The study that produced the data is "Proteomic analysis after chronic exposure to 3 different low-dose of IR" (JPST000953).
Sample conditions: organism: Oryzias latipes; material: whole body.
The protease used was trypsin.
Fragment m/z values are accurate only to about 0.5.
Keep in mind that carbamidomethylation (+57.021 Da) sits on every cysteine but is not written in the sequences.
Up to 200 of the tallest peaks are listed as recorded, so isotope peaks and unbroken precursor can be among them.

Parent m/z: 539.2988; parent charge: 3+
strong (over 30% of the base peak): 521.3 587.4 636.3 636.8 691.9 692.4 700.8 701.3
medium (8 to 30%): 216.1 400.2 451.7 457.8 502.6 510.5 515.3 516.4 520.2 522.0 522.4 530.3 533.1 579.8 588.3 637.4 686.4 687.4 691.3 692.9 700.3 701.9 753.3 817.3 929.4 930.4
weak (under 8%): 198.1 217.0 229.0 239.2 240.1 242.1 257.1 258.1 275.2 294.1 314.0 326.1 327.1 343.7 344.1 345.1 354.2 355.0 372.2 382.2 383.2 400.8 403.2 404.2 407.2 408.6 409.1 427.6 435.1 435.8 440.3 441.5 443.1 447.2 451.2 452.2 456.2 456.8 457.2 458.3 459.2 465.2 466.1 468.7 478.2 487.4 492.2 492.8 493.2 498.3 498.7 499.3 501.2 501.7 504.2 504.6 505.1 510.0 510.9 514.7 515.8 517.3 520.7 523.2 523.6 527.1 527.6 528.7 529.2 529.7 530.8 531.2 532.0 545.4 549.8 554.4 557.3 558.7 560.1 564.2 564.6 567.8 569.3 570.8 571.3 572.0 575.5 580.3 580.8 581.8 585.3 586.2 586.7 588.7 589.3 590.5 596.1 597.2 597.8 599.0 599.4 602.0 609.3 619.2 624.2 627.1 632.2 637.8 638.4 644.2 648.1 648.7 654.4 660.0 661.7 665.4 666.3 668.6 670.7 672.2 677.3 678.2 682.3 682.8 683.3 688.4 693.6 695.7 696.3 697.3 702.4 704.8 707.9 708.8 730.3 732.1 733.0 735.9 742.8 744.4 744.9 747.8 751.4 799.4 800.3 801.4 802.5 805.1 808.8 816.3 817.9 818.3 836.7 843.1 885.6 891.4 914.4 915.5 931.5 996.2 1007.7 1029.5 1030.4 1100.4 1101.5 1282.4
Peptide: SKQ[+0.9840]LEDDLVALQKK
Confidence: 95%
Molecular formula: C70H122N18O25
Calculated monoisotopic mass: 1614.8829 Da
Share of listed intensity explained: 34%
Bond coverage: 11 of 13
Neutral mass: 1614.875 Da
Assignments: [(700.8, "y12++"), (587.4, "y5"), (636.8, "y11++"), (691.9, "y12-H2O++"), (516.4, "y4"), (686.4, "y6"), (930.4, "b8"), (216.1, "b2"), (400.2, "y7++ or b7-H2O++"), (510.5, "y13+++"), (817.3, "b7"), (579.8, "y10++"), (457.8, "y8++"), (515.3, "y9++ or b9++"), (687.4, "y6 isotope"), (458.3, "b4"), (931.5, "b8 isotope"), (517.3, "y4 isotope"), (403.2, "y3"), (275.2, "y2"), (327.1, "b3-H2O"), (1029.5, "b9"), (198.1, "b2-H2O"), (459.2, "b4 isotope"), (404.2, "y3 isotope")]